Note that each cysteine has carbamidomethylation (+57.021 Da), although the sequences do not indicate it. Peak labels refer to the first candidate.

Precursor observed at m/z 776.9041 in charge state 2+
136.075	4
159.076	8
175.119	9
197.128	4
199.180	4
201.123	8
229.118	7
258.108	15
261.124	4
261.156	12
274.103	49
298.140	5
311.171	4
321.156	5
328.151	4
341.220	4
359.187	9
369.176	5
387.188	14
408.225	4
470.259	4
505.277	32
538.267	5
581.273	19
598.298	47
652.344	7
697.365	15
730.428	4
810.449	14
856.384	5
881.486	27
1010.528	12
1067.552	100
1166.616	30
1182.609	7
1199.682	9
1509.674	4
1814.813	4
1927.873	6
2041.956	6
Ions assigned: 175.119: y1; 598.298: y4; 697.365: y5; 810.449: y6; 881.486: y7; 1010.528: y8; 1067.552: y9; 1166.616: y10; 159.076: b2; 274.103: b3; 387.188: b4; 321.156: y2-NH3; 581.273: y4-NH3; 369.176: b4-H2O; 197.128: VP internal; 201.123: DL-CO internal; 229.118: DL internal; 258.108: GEA internal; 261.124: PY internal; 136.075: imm. Y
Candidate: SADLVGEALVPYYR
Confidence: 99%
PTMs: none
Formula: C71H109N17O22
Monoisotopic mass: 1551.7933 Da
Precursor error: +0.2 ppm
Share of listed intensity explained: 74%
Bond coverage: 10 of 13
From protein: Parkin coregulated gene protein homolog (g.27822, A0A1B6G4I2)
Residues: 166-179

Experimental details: Experimental condition: organism: Cuerna striata; material: spermatostyles (pooled from several males); extract: SDS-PAGE gel slice, in-gel tryptic digest; fraction: gel slice 2. Digestion enzyme: trypsin. Note that the instrument was Orbitrap Fusion Lumos.